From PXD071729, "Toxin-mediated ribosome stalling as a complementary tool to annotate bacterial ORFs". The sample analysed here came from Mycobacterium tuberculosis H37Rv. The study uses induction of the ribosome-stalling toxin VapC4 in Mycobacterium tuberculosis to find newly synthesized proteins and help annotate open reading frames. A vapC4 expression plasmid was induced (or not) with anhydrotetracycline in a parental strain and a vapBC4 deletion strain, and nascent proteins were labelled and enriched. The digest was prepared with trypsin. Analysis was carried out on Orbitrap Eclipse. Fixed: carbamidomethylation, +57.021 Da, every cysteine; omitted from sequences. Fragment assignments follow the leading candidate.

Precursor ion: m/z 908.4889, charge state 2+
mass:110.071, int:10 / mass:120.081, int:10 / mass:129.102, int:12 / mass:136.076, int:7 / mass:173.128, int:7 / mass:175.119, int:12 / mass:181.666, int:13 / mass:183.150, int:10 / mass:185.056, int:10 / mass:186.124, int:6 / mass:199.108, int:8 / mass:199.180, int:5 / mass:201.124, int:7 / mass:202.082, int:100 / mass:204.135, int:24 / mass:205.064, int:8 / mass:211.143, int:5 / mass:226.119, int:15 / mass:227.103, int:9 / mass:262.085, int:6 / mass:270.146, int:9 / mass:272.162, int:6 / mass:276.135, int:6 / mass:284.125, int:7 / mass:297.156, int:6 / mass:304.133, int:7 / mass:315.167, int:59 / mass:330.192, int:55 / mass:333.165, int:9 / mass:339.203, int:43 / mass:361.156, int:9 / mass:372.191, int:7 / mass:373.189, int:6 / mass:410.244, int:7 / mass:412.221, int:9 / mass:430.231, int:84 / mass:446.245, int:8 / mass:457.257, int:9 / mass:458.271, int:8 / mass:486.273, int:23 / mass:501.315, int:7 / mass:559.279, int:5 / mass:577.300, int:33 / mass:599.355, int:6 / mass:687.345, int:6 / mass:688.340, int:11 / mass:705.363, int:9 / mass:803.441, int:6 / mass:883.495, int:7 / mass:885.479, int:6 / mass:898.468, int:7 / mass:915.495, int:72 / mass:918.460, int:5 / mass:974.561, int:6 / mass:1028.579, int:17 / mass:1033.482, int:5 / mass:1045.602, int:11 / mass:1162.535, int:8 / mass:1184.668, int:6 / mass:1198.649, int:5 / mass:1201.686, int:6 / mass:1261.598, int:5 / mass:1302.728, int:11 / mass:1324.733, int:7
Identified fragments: y2 = 204.135, y4 = 430.231, y5 = 577.300, y6 = 705.363, y8 = 915.495, y9 = 1028.579, y11 = 1184.668, b2 = 202.082, b3 = 315.167, y1-H2O = 129.102, y2-H2O = 186.124, y4-H2O = 412.221, y6-H2O = 687.345, y8-NH3 = 898.468, y13-CH4SO = 1324.733, b2-NH3 = 185.056, b3-H2O = 297.156, b4-H2O = 410.244, internal IP-CO = 183.150, internal PE-CO = 199.108, internal GM[Oxidation] = 205.064, internal IP = 211.143, internal PE = 227.103, internal GM[Oxidation]G = 262.085, internal QF = 276.135, internal PEG = 284.125, internal M[Oxidation]GV = 304.133, internal PLQ = 339.203, internal GM[Oxidation]GV = 361.156, internal QFP = 373.189, internal PLQF = 486.273, F immonium = 120.081
Putative IDs:
1) SNLIGM[Oxidation]GVIPLQFPEGK (very high, 99%)
Modifications: oxidation on M6
Chemical formula: C82H134N20O24S
Theoretical neutral mass: 1814.9601 Da
Precursor mass error: +1.8 ppm
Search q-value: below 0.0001
Organism: Mycobacterium tuberculosis
Precursor neutral mass: 1814.963 Da
Residues whose order the peaks leave open: S1-N2, I4-M6, G7-V8, P10-L11, P14-E15, G16-K17